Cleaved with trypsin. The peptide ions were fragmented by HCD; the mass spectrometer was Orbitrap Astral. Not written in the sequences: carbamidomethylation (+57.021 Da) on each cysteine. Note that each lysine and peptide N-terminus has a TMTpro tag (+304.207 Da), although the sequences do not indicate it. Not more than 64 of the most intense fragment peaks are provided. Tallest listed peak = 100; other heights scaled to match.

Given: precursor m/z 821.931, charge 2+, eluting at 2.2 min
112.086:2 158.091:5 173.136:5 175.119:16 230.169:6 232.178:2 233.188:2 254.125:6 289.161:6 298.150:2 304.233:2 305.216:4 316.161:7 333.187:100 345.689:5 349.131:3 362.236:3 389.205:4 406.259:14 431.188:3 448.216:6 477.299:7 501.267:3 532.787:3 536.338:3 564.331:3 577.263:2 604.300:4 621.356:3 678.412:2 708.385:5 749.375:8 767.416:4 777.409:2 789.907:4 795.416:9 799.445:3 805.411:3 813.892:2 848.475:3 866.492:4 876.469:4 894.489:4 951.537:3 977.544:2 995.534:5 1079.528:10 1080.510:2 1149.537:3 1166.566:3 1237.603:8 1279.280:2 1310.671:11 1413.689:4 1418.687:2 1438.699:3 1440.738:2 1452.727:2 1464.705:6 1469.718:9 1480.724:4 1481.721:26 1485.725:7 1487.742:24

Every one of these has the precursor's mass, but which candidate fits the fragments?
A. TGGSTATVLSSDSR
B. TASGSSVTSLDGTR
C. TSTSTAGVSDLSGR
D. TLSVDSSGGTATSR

Best fit: B
For the b and y ions, the match counts are 4 for A, 16 for B, 3 for C and 3 for D.

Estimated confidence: very high
Annotation: 175.119 -> y1 +R | 333.187 -> y3 +GT | 448.216 -> y4 +D | 749.375 -> y7 +TSL | 1079.528 -> y11 | 1166.566 -> y12 +S | 1237.603 -> y13 +A | 406.259 -> b1 +T | 477.299 -> b2 +A | 564.331 -> b3 +S | 621.356 -> b4 +G | 708.385 -> b5 +S | 795.416 -> b6 +S | 894.489 -> b7 +V | 995.534 -> b8 +T | 1310.671 -> b11 +SLD | 158.091 -> y1-NH3 | 316.161 -> y3-NH3 | 431.188 -> y4-NH3 | 1149.537 -> y12-NH3 | 777.409 -> b6-H2O | 876.469 -> b7-H2O | 536.338 -> a3 | 866.492 -> a7 | 112.086 -> imm(R-NH3) | 305.216 -> intact tag